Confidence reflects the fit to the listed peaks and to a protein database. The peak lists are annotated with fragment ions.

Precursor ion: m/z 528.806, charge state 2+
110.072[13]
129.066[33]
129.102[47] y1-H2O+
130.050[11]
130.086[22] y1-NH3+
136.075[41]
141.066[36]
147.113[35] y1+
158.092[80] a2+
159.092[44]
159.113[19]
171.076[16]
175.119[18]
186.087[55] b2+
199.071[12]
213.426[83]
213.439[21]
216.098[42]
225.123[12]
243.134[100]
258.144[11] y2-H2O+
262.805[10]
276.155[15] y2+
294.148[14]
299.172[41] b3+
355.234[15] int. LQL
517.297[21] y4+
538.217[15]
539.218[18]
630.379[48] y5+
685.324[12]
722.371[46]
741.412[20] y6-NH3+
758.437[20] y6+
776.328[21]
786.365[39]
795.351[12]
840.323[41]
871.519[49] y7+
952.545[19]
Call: NALQLLQEK [confident, 99%]
Mods: none
Elemental formula: C46H81N13O15
Monoisotopic mass: 1055.5975 Da
Explained intensity: 39%
Backbone bonds with an ion: 6 of 8
Protein match: CST complex subunit STN1 (Stn1, Q8K2X3)
Position in protein: 279-287
Species: Mus musculus
Order taken from the database: N1-A2, L6-Q7

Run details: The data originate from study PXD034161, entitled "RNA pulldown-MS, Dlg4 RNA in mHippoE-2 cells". Material from Mus musculus was analysed. The study seeks RNA-binding proteins that prefer m6A-modified RNA, using a biotinylated RNA bait from a known m6A site in the Dlg4 (PSD-95) mRNA 3'-UTR. Lysates of a mouse hippocampal cell line were pulled down with m6A-RNA, unmodified A-RNA or no RNA, and the eluates were compared by proteomics. The sample: strain: mHippoE-2; material: hippocampal cell line lysate; extract: RNA pulldown, streptavidin-agarose, biotin elution. The proteins underwent trypsin digestion. Instrument of acquisition: Q Exactive HF.